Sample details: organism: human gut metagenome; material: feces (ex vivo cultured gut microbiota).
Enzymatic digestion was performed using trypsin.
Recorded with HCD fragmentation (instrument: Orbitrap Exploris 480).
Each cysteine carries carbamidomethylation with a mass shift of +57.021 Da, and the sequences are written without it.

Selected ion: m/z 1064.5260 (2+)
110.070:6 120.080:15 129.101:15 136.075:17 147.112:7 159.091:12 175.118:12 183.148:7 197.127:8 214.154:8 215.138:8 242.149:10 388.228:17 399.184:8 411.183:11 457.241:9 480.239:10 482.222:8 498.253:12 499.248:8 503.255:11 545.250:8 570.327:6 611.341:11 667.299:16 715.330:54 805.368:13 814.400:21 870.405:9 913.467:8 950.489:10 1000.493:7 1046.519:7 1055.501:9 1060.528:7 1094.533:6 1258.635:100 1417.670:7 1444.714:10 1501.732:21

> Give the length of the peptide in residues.
It has 20 residues.

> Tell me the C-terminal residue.
Arginine, R.

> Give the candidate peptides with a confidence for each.
QLADAQGWPTFVVPDDVGGR
Probability: 0.99
Next best: none

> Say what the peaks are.
1258.64,y12
715.33,y7
814.40,y8
1501.73,y14
388.23,y4
667.30,b7-NH3
120.08,imm. F
159.09,imm. W
175.12,y1
411.18,b4-NH3
503.26,y5
242.15,b2
1444.71,y13
870.41,b8
499.25,b5
197.13,int(VP)
913.47,y9
482.22,b5-NH3
214.15,a2
1060.53,y10
1000.49,y19²⁺

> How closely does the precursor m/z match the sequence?
The error is -0.5 ppm relative to the theoretical m/z of 1064.5265.

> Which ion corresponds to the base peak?
The peak at m/z 1258.635 is the ion y12, which here means the last 12 residues (PTFVVPDDVGGR), charge 1+.

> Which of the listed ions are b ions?
b2, b5 and b8.

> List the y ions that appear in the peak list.
y1, y4, y5, y7, y8, y9, y10, y12, y13, y14 and y19.